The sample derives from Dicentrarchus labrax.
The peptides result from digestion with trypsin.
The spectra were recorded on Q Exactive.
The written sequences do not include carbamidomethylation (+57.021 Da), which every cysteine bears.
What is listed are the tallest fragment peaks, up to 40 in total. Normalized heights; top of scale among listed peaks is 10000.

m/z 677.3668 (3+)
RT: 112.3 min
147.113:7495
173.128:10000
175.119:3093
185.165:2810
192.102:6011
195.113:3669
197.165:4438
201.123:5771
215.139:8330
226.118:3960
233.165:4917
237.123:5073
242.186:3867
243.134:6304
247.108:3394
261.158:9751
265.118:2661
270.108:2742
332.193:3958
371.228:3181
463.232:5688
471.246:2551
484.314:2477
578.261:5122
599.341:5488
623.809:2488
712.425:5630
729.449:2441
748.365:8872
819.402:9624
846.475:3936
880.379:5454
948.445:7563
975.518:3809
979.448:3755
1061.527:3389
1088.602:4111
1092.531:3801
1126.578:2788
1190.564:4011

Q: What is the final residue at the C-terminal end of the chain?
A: Lysine (K)

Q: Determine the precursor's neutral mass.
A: (m/z − 1.00728) × 3 = 2029.079 Da.

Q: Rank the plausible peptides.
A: KLELDLKELEAGIDMANK
Reliability: 0.99
Lower-ranked matches: none in contention

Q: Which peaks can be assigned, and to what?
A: 147.113 (y1) | 215.139 (LE-CO internal) | 242.186 (b2) | 243.134 (LE internal) | 261.158 (y2) | 332.193 (y3) | 371.228 (b3) | 463.232 (y4) | 471.246 (LELD internal) | 484.314 (b4) | 578.261 (y5) | 599.341 (b5) | 712.425 (b6) | 748.365 (y7) | 819.402 (y8) | 948.445 (y9) | 1061.527 (y10) | 1190.564 (y11)

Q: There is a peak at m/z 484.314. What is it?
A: The signal at m/z 484.314 is annotated b4: the first 4 residues (KLEL), charge 1+.

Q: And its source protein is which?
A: Myosin-9 (LOC127357124, A0A8C4IEE6), residues 1622 to 1639.